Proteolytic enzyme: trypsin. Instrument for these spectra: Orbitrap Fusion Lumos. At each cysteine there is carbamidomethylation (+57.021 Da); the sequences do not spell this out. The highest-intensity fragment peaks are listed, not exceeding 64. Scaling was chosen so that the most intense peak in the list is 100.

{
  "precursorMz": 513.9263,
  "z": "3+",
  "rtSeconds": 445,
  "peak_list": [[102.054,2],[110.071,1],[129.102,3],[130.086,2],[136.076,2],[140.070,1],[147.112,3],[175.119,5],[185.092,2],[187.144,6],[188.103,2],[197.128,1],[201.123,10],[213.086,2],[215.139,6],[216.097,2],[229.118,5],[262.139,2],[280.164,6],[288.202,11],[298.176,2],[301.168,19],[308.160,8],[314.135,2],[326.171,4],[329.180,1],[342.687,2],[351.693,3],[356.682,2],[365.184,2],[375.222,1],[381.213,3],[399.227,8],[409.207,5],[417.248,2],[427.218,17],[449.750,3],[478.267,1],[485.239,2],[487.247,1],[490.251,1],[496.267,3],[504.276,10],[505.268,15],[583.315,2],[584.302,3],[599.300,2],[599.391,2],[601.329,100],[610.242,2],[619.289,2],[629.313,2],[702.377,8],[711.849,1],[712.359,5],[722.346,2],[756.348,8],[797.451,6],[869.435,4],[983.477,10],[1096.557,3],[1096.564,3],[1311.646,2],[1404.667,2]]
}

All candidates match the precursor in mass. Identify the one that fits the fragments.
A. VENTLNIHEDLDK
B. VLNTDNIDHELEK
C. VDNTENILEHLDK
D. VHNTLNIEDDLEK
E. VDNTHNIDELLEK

It's A: VENTLNIHEDLDK.

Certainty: very strong
Peak identities:
- y8, 983.477
- a2, 201.123
- y6, 756.348
- b2, 229.118
- y7, 869.435
- y1-H2O, 129.102
- y9, 1096.564
- y1, 147.112
- y11, 1311.646
- y5, 619.289
- immonium E, 102.054
- y1-NH3, 130.086
- y2, 262.139
- y10 2+, 599.300
- immonium H, 110.071
- y12-H2O 2+, 711.849
- y3, 375.222
- y4, 490.251